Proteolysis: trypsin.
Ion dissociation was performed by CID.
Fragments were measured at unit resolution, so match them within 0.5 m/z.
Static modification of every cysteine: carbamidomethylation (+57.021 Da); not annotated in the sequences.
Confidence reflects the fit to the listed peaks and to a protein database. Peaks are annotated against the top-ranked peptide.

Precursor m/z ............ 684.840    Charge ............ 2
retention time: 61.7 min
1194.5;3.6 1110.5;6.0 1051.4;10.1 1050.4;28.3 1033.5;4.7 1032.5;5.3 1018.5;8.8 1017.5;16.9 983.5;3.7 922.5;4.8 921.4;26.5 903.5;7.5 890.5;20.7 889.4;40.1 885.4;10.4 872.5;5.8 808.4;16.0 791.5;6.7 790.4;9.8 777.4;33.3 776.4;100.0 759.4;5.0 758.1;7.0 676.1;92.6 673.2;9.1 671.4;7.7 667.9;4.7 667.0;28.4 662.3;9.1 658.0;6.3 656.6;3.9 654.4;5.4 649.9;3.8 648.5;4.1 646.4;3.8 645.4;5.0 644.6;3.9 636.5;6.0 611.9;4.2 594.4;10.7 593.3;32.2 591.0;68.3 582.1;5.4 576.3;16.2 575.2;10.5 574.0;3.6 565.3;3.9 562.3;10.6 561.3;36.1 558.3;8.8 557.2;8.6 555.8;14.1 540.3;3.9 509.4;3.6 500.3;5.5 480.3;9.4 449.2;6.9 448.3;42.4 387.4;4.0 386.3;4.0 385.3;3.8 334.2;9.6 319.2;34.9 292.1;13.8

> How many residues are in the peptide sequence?
It has 12 residues.

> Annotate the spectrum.
319.2 y3, 448.3 y4, 561.3 y5, 776.4 y7, 889.4 y8, 1017.5 y9, 509.4 y9++, 591.0 y10++, 480.3 b4, 593.3 b5, 808.4 b7, 921.4 b8, 1050.4 b9, 1194.5 b11, 671.4 y6-H2O, 759.4 y7-NH3, 872.5 y8-NH3, 334.2 b3-H2O, 575.2 b5-H2O, 576.3 b5-NH3, 662.3 b6-H2O, 790.4 b7-H2O, 903.5 b8-H2O, 1032.5 b9-H2O, 565.3 a5, 676.1 precursor-H2O++, 449.2 y4 M+1, 562.3 y5 M+1, 594.4 b5 M+1, 777.4 y7 M+1, 890.5 y8 M+1, 922.5 b8 M+1, 1018.5 y9 M+1, 1051.4 b9 M+1

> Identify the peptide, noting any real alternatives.
STYQLSQIEGSR - almost certain

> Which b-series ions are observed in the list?
b4, b5, b7, b8, b9 and b11.

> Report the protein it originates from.
Regulator of microtubule dynamics protein 2 (A0A8W8I2W4), residues 185 to 196 (other genes whose proteins hold it: 2).

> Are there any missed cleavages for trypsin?
No.

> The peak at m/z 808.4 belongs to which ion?
m/z 808.4 = b7; the first 7 residues (STYQLSQ), charge 1+.